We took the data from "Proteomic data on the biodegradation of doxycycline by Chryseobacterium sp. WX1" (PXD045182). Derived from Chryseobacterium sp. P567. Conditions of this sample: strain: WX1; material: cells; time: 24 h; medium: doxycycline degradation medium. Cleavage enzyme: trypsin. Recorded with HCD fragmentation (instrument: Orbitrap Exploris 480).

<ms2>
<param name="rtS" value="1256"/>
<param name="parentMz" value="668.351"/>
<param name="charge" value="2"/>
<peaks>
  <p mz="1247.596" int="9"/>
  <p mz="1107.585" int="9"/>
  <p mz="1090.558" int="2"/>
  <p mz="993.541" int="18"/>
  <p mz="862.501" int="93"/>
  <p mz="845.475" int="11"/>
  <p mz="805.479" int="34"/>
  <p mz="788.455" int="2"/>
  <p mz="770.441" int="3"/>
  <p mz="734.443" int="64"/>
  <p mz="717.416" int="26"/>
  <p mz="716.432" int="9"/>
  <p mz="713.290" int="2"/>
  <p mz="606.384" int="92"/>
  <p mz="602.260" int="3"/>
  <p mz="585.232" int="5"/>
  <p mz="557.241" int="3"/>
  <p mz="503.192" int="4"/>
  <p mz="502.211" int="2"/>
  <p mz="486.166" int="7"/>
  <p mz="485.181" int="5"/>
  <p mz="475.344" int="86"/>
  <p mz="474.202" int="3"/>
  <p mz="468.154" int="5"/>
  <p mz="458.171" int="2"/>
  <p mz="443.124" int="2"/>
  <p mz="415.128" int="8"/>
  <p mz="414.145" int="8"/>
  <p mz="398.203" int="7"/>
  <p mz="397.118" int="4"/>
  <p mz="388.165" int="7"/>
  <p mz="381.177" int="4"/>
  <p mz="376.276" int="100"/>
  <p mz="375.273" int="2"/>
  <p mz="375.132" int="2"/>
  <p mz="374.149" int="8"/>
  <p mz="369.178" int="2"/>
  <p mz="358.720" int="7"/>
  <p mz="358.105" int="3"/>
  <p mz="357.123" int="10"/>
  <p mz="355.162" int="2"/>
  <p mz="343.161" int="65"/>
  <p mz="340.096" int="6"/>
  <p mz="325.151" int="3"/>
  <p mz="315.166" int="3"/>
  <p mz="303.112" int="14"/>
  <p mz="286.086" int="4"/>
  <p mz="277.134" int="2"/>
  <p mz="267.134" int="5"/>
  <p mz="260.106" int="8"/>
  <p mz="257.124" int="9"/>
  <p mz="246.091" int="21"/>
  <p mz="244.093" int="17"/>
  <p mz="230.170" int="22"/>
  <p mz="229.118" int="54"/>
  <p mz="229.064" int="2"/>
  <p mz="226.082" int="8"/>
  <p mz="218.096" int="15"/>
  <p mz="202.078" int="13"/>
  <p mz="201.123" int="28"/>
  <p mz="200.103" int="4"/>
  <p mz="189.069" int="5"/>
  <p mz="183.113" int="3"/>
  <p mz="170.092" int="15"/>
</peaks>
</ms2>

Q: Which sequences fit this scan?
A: VENMGAQMVK(tmt) (0.99)

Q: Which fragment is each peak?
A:
  376.276 y1
  475.344 y2
  606.384 y3
  734.443 y4
  805.479 y5
  862.501 y6
  993.541 y7
  1107.585 y8
  229.118 b2
  343.161 b3
  474.202 b4
  602.260 b6
  716.432 y4-H2O
  717.416 y4-NH3
  788.455 y5-NH3
  845.475 y6-NH3
  1090.558 y8-NH3
  325.151 b3-H2O
  585.232 b6-NH3
  713.290 b7-NH3
  201.123 a2
  315.166 a3
  189.069 int(MG)
  200.103 int(AQ)
  218.096 int(NM-CO)
  226.082 int(EN-H2O)
  244.093 int(EN)
  246.091 int(NM)
  257.124 int(GAQ)
  260.106 int(QM)
  303.112 int(NMG)
  357.123 int(ENM-H2O)
  374.149 int(NMGA)
  375.132 int(ENM)
  388.165 int(MGAQ)
  230.170 whole tag